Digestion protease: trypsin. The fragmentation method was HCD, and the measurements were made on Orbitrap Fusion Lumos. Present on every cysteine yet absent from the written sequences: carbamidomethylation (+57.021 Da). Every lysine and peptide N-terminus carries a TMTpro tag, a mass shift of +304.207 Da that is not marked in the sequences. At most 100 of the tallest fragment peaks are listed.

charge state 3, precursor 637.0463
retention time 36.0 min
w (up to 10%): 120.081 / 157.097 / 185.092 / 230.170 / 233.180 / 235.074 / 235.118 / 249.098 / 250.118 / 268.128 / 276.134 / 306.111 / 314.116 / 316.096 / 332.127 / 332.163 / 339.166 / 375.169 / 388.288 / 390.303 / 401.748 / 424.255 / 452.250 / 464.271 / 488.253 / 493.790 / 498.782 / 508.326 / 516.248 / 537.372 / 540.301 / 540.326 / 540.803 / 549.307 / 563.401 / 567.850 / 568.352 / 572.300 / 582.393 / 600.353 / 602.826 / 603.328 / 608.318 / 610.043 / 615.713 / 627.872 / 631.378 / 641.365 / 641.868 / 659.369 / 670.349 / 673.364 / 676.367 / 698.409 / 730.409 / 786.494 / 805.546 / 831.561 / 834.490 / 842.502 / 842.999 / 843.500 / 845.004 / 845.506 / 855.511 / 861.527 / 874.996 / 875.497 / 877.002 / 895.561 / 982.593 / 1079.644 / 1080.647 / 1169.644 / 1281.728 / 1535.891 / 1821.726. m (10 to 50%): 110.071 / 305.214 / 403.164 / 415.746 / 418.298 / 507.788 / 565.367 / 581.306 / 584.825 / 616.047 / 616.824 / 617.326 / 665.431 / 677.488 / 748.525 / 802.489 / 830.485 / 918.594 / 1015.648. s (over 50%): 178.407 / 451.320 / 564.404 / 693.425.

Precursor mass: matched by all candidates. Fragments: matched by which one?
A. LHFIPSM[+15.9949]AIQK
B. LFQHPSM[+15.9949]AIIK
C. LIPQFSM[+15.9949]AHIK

Option: B; peptide: LFQHPSM[+15.9949]AIIK. For the b and y ions, the match counts are 2 for A, 18 for B and 4 for C.

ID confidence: high, 99%
Assigned peaks: y_1 at 451.320; y_2 at 564.404; y_3 at 677.488; y_4 at 748.525; y_5 at 895.561; y_6 at 982.593; y_7 at 1079.644; y_7^2+ at 540.326; b_1 at 418.298; b_2 at 565.367; b_3 at 693.425; b_4 at 830.485; b_4^2+ at 415.746; b_5^2+ at 464.271; b_6^2+ at 507.788; b_7^2+ at 581.306; b_8^2+ at 616.824; b_9^2+ at 673.364; y_5-CH4SO at 831.561; y_6-CH4SO at 918.594; y_7-CH4SO at 1015.648; y_7-CH4SO^2+ at 508.326; b_6-H2O^2+ at 498.782; b_7-H2O^2+ at 572.300; b_9-CH4SO at 1281.728; a_1 at 390.303; a_2 at 537.372; a_3 at 665.431; a_4 at 802.489; prec-CH4SO^3+ at 615.713; internal-PS-CO at 157.097; internal-PS at 185.092; internal-SM[+15.9949] at 235.074; internal-HP at 235.118; internal-FQ at 276.134; internal-SM[+15.9949]A at 306.111; internal-PSM[+15.9949]-H2O at 314.116; internal-PSM[+15.9949] at 332.127; internal-M[+15.9949]AI at 332.163; internal-PSM[+15.9949]A at 403.164; internal-PSM[+15.9949]AI at 516.248; imm. H at 110.071; imm. F at 120.081; intact tag at 305.214; b_8^2+ isotope at 617.326; y_7 isotope at 1080.647